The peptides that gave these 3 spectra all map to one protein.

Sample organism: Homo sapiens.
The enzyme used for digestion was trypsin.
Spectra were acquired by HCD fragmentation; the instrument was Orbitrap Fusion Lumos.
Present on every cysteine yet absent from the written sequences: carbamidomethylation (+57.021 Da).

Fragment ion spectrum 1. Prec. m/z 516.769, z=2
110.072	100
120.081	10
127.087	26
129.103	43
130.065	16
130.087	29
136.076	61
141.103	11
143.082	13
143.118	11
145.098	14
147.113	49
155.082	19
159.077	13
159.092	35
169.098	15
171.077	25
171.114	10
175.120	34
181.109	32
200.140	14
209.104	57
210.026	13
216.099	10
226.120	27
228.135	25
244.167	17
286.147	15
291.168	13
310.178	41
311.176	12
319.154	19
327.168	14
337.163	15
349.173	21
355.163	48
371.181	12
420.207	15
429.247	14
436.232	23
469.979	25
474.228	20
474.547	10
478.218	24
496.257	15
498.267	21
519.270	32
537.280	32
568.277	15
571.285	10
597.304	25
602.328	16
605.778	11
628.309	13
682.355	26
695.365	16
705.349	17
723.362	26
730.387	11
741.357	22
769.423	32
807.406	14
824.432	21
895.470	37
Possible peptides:
1) HAQVTWYK (99%)
Peak identities:
110.072	100	immonium H
120.081	10	n/a
127.087	26	n/a
129.103	43	y1-H2O
130.065	16	n/a
130.087	29	y1-NH3
136.076	61	immonium Y
141.103	11	n/a
143.082	13	n/a
143.118	11	n/a
145.098	14	n/a
147.113	49	y1
155.082	19	n/a
159.077	13	n/a
159.092	35	immonium W
169.098	15	n/a
171.077	25	n/a
171.114	10	n/a
175.120	34	n/a
181.109	32	a2
200.140	14	QV-CO internal
209.104	57	b2
210.026	13	n/a
216.099	10	n/a
226.120	27	n/a
228.135	25	QV internal
244.167	17	n/a
286.147	15	n/a
291.168	13	n/a
310.178	41	y2
311.176	12	n/a
319.154	19	b3-H2O
327.168	14	n/a
337.163	15	b3
349.173	21	n/a
355.163	48	n/a
371.181	12	n/a
420.207	15	n/a
429.247	14	n/a
436.232	23	b4
469.979	25	n/a
474.228	20	n/a
474.547	10	n/a
478.218	24	n/a
496.257	15	y3
498.267	21	n/a
519.270	32	b5-H2O
537.280	32	b5
568.277	15	n/a
571.285	10	n/a
597.304	25	y4
602.328	16	n/a
605.778	11	n/a
628.309	13	n/a
682.355	26	n/a
695.365	16	a6
705.349	17	b6-H2O
723.362	26	b6
730.387	11	n/a
741.357	22	n/a
769.423	32	n/a
807.406	14	y6-NH3
824.432	21	y6
895.470	37	y7

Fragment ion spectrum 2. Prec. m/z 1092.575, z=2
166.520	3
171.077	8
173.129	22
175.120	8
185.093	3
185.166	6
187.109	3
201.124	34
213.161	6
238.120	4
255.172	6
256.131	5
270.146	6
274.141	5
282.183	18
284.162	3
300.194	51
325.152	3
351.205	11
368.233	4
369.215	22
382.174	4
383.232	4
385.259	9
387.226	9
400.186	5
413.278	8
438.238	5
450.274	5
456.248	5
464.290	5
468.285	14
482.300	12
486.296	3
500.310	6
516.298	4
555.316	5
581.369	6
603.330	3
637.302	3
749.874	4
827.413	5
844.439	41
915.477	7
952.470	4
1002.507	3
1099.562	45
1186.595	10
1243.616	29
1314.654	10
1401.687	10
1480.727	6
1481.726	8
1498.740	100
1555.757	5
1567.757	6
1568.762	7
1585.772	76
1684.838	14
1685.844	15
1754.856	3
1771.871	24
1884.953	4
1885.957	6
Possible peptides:
1) SIVISVSPSAGSPSAPGSSMPIR (99%)
Peak identities:
166.520	3	n/a
171.077	8	n/a
173.129	22	a2
175.120	8	y1
185.093	3	SP internal
185.166	6	IV-CO internal
187.109	3	SV internal
201.124	34	b2
213.161	6	IV internal
238.120	4	PSA-H2O internal
255.172	6	n/a
256.131	5	PSA internal
270.146	6	n/a
274.141	5	SVS internal
282.183	18	b3-H2O
284.162	3	VSP internal
300.194	51	b3
325.152	3	n/a
351.205	11	n/a
368.233	4	y3-NH3
369.215	22	n/a
382.174	4	n/a
383.232	4	n/a
385.259	9	y3
387.226	9	ISVS internal
400.186	5	PSAGS internal
413.278	8	b4
438.238	5	n/a
450.274	5	n/a
456.248	5	n/a
464.290	5	n/a
468.285	14	n/a
482.300	12	b5-H2O
486.296	3	n/a
500.310	6	b5
516.298	4	y4
555.316	5	n/a
581.369	6	b6-H2O
603.330	3	y5
637.302	3	n/a
749.874	4	y16²⁺
827.413	5	y8-NH3
844.439	41	y8
915.477	7	y9
952.470	4	n/a
1002.507	3	y10
1099.562	45	y11
1186.595	10	y12
1243.616	29	y13
1314.654	10	y14
1401.687	10	y15
1480.727	6	y16-H2O
1481.726	8	y16-H2O+i
1498.740	100	y16
1555.757	5	n/a
1567.757	6	y17-H2O
1568.762	7	y17-H2O+i
1585.772	76	y17
1684.838	14	y18
1685.844	15	y18+i
1754.856	3	y19-NH3
1771.871	24	y19
1884.953	4	y20
1885.957	6	y20+i

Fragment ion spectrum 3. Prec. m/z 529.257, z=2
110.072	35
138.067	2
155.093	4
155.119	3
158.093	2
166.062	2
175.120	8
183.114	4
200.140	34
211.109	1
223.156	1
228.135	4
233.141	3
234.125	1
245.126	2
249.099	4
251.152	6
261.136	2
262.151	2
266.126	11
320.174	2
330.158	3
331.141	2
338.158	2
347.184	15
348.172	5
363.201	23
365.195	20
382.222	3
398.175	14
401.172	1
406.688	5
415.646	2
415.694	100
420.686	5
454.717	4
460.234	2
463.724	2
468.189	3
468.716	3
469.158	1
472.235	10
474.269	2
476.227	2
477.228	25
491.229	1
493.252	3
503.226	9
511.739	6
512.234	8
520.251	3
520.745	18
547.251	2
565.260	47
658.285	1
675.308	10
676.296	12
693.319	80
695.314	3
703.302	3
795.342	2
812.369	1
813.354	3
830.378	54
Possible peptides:
1) NLHQSN(deam)TSR (99%)
Peak identities:
110.072	35	immonium H
138.067	2	n/a
155.093	4	n/a
155.119	3	n/a
158.093	2	y1-NH3
166.062	2	n/a
175.120	8	y1
183.114	4	n/a
200.140	34	a2
211.109	1	b2-NH3
223.156	1	LH-CO internal
228.135	4	b2
233.141	3	n/a
234.125	1	n/a
245.126	2	y2-NH3
249.099	4	n/a
251.152	6	LH internal
261.136	2	n/a
262.151	2	y2
266.126	11	HQ internal
320.174	2	n/a
330.158	3	n/a
331.141	2	n/a
338.158	2	y6-H2O²⁺
347.184	15	b3-H2O
348.172	5	b3-NH3
363.201	23	y3
365.195	20	b3
382.222	3	n/a
398.175	14	n/a
401.172	1	n/a
406.688	5	y7-H2O²⁺
415.646	2	n/a
415.694	100	y7²⁺
420.686	5	n/a
454.717	4	n/a
460.234	2	n/a
463.724	2	y8-NH3²⁺
468.189	3	HQSN(deam) internal
468.716	3	n/a
469.158	1	n/a
472.235	10	y8²⁺
474.269	2	n/a
476.227	2	b4-NH3
477.228	25	n/a
491.229	1	n/a
493.252	3	b4
503.226	9	n/a
511.739	6	n/a
512.234	8	n/a
520.251	3	parent-H2O²⁺
520.745	18	parent-NH3²⁺
547.251	2	y5-H2O
565.260	47	y5
658.285	1	n/a
675.308	10	y6-H2O
676.296	12	y6-NH3
693.319	80	y6
695.314	3	b6
703.302	3	n/a
795.342	2	n/a
812.369	1	y7-H2O
813.354	3	y7-NH3
830.378	54	y7

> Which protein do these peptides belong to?
Basement membrane-specific heparan sulfate proteoglycan core protein (HSPG2, P98160).